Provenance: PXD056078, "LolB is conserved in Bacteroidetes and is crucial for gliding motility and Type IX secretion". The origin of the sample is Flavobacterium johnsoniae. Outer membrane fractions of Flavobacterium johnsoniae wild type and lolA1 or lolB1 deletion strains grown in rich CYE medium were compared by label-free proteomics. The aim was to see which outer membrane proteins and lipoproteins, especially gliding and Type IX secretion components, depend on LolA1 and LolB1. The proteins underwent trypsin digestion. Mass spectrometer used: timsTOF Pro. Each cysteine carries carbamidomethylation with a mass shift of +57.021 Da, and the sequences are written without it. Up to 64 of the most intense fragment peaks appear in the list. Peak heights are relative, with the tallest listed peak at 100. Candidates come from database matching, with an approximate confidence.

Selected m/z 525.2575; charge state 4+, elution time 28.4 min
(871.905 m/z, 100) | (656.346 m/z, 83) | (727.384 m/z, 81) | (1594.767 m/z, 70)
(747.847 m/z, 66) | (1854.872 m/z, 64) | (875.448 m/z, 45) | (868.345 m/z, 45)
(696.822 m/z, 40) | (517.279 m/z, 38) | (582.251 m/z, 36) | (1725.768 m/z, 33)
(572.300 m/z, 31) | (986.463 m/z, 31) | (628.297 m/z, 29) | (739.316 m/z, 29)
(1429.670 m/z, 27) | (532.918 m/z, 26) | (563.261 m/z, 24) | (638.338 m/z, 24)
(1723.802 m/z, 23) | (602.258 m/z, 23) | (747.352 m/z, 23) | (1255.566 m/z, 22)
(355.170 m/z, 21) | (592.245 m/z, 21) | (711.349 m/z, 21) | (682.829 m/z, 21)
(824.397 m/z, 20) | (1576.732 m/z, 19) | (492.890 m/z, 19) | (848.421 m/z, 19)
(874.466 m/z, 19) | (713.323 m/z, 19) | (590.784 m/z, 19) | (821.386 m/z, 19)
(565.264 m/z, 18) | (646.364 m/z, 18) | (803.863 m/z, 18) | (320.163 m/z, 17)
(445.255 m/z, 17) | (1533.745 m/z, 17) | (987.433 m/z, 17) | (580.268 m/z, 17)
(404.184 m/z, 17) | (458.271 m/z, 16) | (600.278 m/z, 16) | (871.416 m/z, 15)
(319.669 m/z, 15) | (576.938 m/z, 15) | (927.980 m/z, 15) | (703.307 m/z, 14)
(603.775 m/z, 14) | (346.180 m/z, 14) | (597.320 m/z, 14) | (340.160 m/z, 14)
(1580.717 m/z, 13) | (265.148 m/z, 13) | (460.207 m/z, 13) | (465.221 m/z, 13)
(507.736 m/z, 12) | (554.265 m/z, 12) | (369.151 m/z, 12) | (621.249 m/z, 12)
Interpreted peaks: 346.180 [y3], 445.255 [y4], 656.346 [y6], 727.384 [y7], 874.466 [y8], 1255.566 [y11], 628.297 [y11²⁺], 696.822 [y12²⁺], 747.352 [y13²⁺], 1594.767 [y14], 871.416 [y15²⁺], 1854.872 [y16], 638.338 [y6-H2O], 319.669 [y6-H2O²⁺], 320.163 [y6-NH3²⁺], 986.463 [y9-NH3], 1576.732 [y14-H2O], 1723.802 [y15-H2O], 603.775 [b11-H2O²⁺], 340.160 [internal TTH]
Sequences that fit:
1. GSVIFTTHDHEFAQT(-18.01)VGNR (0.85)
2. other (0.15)
Mods: dehydration on T15; Molecular formula: C92H136N28O29; Calculated mass: 2097.0028 Da; Error: -0.9 ppm; Intensity explained: 38%; Backbone bonds with an ion: 11 of 18; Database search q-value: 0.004; Neutral mass: 2097.001 Da; Order taken from the database: G1-V3, D9-E11, Q14-T15, G17-R19